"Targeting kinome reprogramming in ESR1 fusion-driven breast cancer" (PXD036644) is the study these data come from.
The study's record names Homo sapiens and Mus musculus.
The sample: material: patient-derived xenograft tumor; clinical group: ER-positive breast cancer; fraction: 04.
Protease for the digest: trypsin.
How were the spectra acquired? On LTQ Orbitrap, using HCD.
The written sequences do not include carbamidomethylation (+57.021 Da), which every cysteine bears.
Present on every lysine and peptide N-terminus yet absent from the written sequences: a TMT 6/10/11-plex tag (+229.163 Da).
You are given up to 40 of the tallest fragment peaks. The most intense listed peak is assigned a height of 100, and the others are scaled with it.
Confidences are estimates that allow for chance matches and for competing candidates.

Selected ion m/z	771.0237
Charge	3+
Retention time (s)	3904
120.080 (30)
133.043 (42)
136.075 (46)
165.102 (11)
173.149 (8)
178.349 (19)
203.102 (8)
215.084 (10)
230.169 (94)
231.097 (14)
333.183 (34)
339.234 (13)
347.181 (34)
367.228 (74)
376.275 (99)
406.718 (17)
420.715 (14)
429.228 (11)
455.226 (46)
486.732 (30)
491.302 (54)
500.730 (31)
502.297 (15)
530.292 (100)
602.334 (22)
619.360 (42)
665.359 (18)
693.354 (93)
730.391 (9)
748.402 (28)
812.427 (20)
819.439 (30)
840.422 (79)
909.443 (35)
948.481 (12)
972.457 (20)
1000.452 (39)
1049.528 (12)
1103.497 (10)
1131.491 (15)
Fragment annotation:
mz,ion
120.080,imm F
133.043,imm C(cam)
136.075,imm Y
203.102,internal TE-CO
230.169,whole tag
231.097,internal TE
339.234,a1
347.181,b3 2+
367.228,b1
376.275,y1
420.715,b4 2+
491.302,y2
500.730,b5 2+
502.297,a2
530.292,b2
602.334,y3-NH3
619.360,y3
665.359,a3
693.354,b3
730.391,y4-H2O
748.402,y4
812.427,a4
819.439,y5
840.422,b4
948.481,y6
972.457,a5
1000.452,b5
1049.528,y7
1103.497,a6
1131.491,b6
Interpretation: HYYFCMMTEAEQDK (prob. 99%)
PTMs: only the fixed ones
Calculated monoisotopic mass: 2310.0525 Da
Share of listed intensity explained: 83%
Bonds covered: 13 of 13
Neutral mass: 2310.049 Da
Stretches of unproven order: none